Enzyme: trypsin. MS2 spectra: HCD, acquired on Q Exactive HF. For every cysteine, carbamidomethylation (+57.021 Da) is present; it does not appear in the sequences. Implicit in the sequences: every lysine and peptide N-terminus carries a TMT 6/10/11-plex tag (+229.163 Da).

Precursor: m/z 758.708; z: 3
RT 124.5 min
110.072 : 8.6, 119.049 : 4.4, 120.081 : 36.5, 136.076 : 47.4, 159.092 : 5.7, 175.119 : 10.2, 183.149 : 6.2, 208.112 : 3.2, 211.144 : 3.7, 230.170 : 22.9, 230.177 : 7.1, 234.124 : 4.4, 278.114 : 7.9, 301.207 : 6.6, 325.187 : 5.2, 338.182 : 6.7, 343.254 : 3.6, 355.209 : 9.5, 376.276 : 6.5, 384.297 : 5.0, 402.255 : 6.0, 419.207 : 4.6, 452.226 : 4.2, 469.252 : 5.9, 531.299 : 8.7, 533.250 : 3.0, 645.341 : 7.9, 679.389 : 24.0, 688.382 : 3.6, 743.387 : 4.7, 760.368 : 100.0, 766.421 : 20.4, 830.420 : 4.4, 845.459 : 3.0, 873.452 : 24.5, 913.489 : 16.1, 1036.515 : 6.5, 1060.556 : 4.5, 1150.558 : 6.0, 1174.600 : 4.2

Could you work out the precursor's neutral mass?
Evaluating 3 × (m/z − 1.00728) gives 2273.102 Da.

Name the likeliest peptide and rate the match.
ATENDIYNFFSPLNPM[Oxidation]R 99%

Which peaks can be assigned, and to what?
immonium F 120.081
immonium Y 136.076
y1 175.119
int PL-CO 183.149
int PL 211.144
whole tag 230.170
int YN 278.114
b1 301.207
int PLN 325.187
y3-CH4SO 355.209
b2 402.255
y3 419.207
y4-CH4SO 469.252
b3 531.299
y4 533.250
b4 645.341
y6-CH4SO 679.389
y6 743.387
b5 760.368
y7-CH4SO 766.421
y7 830.420
a6 845.459
b6 873.452
y8-CH4SO 913.489
b7 1036.515
y9-CH4SO 1060.556
b8 1150.558
y10-CH4SO 1174.600

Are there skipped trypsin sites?
It has none.

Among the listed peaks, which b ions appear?
b1, b2, b3, b4, b5, b6, b7 and b8.

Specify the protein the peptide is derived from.
Heterogeneous nuclear ribonucleoprotein H2 (HNRNPH2, P55795), residues 300 to 316.

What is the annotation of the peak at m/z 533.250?
m/z 533.250 is y4: the last 4 residues (NPMR), charge 1+.